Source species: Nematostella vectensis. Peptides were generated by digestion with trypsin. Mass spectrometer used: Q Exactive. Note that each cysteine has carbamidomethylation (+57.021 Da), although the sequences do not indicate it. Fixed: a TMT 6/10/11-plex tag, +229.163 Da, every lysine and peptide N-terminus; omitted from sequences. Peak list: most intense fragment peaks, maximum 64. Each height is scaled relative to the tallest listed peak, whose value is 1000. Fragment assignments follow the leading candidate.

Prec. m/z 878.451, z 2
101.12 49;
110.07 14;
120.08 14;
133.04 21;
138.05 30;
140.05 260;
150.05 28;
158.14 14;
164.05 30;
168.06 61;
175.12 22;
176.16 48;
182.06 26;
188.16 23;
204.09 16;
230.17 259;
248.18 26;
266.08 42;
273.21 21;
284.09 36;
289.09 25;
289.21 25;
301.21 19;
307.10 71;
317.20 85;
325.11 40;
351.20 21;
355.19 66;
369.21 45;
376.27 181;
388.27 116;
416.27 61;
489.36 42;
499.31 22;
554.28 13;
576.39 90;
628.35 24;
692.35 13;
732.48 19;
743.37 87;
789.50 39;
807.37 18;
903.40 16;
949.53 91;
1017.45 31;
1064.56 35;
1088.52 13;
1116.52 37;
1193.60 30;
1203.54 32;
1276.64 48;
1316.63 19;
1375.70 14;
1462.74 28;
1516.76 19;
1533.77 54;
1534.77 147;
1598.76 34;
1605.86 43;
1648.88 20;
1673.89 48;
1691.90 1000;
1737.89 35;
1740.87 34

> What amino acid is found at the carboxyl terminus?
The residue is lysine (K).

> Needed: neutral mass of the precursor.
Mass (neutral) 1754.887 Da, computed as (m/z − 1.00728) × 2.

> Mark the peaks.
376.27 [y1] | 489.36 [y2] | 576.39 [y3] | 732.48 [y5] | 789.50 [y6] | 949.53 [y7] | 1064.56 [y8] | 1193.60 [y9] | 317.20 [b1] | 416.27 [b2] | 692.35 [b4] | 807.37 [b5] | 1276.64 [y10-CH4SO] | 1375.70 [y11-CH4SO] | 499.31 [b3-CH4SO] | 628.35 [b4-CH4SO] | 743.37 [b5-CH4SO] | 903.40 [b6-CH4SO] | 1017.45 [b8-CH4SO] | 1116.52 [b9-CH4SO] | 1203.54 [b10-CH4SO] | 1316.63 [b11-CH4SO] | 289.21 [a1] | 388.27 [a2] | 133.04 [imm C(cam)] | 230.17 [intact tag]

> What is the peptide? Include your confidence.
SVM[Oxidation]EDCGGVSIK (prob. 0.99)

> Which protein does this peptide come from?
K Homology domain-containing protein (NEMVEDRAFT_v1g211503, A7SFJ6), residues 577 to 588.